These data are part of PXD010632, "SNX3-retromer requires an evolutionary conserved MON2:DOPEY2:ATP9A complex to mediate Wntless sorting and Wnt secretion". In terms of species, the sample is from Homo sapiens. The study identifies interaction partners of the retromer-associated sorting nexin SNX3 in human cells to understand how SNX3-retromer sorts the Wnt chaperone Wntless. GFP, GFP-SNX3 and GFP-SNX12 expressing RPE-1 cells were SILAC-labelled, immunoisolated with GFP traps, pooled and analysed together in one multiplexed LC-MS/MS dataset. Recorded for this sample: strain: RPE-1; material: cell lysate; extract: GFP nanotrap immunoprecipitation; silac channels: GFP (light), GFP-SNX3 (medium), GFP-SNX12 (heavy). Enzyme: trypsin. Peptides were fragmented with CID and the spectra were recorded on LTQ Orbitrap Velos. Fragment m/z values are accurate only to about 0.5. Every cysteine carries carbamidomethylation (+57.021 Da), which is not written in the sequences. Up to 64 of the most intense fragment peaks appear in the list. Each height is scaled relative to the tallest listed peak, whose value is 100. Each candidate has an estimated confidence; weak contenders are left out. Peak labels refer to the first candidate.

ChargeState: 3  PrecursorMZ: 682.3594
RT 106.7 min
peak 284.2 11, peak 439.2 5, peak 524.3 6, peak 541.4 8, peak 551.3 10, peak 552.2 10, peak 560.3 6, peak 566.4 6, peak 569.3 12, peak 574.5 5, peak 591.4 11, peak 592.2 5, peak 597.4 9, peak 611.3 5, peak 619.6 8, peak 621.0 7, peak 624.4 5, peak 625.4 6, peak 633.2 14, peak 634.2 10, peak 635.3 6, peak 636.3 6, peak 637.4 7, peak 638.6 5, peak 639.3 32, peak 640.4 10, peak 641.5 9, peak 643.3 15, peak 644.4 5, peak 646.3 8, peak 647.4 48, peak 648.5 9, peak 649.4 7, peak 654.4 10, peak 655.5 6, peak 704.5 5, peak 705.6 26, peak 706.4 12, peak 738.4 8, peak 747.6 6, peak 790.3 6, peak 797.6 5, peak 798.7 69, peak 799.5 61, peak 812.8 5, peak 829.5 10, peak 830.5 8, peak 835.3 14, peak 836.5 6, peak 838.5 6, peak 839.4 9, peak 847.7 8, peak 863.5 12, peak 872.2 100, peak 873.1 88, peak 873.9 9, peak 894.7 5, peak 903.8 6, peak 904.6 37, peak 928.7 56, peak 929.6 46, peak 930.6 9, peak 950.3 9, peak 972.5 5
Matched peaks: 284.2 = b3-H2O; 439.2 = y3; 552.2 = y4; 591.4 = y10^2; 639.3 = y5; 640.4 = y5 M+1; 654.4 = b11^2; 738.4 = y6; 747.6 = b13^2; 798.7 = y13^2; 835.3 = y7; 836.5 = y7 M+1; 863.5 = y14-H2O^2; 872.2 = y14^2; 928.7 = y15^2; 950.3 = y8; 972.5 = y16^2
Possible identities:
* TSIFWNDVK(+4)DPVSIEER(+6) [0.99]
Calculated monoisotopic mass: 2044.0511 Da | Precursor error: +2.6 ppm | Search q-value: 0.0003 | Source protein: Eukaryotic translation initiation factor 3 subunit B (EIF3B, P55884) | Protein positions: 316-332 | Protein's organism: Homo sapiens | Neutral mass: 2044.056 Da | Stretches of unproven order: W5-D7, V8-K9, E15-R17